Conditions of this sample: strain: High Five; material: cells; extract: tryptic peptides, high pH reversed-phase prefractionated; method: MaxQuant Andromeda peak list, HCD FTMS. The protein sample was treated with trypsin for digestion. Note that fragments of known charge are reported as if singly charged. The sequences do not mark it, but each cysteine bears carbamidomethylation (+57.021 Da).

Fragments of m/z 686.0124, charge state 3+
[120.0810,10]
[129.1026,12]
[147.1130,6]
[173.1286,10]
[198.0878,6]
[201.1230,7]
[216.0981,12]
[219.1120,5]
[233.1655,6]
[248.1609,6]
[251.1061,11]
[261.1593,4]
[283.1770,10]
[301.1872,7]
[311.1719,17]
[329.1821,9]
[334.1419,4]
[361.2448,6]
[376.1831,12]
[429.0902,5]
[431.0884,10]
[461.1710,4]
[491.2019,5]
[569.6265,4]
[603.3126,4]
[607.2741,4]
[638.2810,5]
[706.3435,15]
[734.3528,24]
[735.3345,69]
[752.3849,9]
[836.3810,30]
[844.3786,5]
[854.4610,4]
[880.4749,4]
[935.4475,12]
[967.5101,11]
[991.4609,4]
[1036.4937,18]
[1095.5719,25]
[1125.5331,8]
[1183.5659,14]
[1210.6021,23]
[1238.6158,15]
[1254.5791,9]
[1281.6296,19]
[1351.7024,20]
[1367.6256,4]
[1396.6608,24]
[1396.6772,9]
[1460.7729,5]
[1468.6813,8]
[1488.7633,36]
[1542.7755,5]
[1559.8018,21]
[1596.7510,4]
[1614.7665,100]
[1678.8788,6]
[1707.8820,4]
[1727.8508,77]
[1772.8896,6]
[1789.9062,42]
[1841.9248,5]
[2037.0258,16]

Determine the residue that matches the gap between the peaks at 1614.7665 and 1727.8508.
The peaks are 113.0843 apart, matching leucine or isoleucine (L/I) with residue mass 113.0841.

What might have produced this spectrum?
GASILFADADGASKFEDLTK
Certainty: 99%

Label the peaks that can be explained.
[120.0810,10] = Imm-F
[129.1026,12] = y1-H2O
[147.1130,6] = y1
[173.1286,10] = SI-CO internal
[198.0878,6] = b3-H2O
[201.1230,7] = SI internal
[216.0981,12] = b3
[219.1120,5] = FA internal
[233.1655,6] = LF-CO internal
[248.1609,6] = y2
[251.1061,11] = ?
[261.1593,4] = LF internal
[283.1770,10] = ?
[301.1872,7] = a4
[311.1719,17] = b4-H2O
[329.1821,9] = b4
[334.1419,4] = FAD internal
[361.2448,6] = y3
[376.1831,12] = ?
[429.0902,5] = ?
[431.0884,10] = ?
[461.1710,4] = ?
[491.2019,5] = ?
[569.6265,4] = ?
[603.3126,4] = ?
[607.2741,4] = ?
[638.2810,5] = ?
[706.3435,15] = ?
[734.3528,24] = y14++
[735.3345,69] = ?
[752.3849,9] = y6
[836.3810,30] = ?
[844.3786,5] = ?
[854.4610,4] = ?
[880.4749,4] = y7
[935.4475,12] = ?
[967.5101,11] = y8
[991.4609,4] = ?
[1036.4937,18] = ?
[1095.5719,25] = y10
[1125.5331,8] = ?
[1183.5659,14] = ?
[1210.6021,23] = y11
[1238.6158,15] = ?
[1254.5791,9] = ?
[1281.6296,19] = y12
[1351.7024,20] = ?
[1367.6256,4] = ?
[1396.6608,24] = y13
[1396.6772,9] = ?
[1460.7729,5] = ?
[1468.6813,8] = ?
[1488.7633,36] = ?
[1542.7755,5] = ?
[1559.8018,21] = ?
[1596.7510,4] = y15-H2O
[1614.7665,100] = y15
[1678.8788,6] = ?
[1707.8820,4] = ?
[1727.8508,77] = y16
[1772.8896,6] = ?
[1789.9062,42] = ?
[1841.9248,5] = ?
[2037.0258,16] = ?

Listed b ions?
b3 and b4.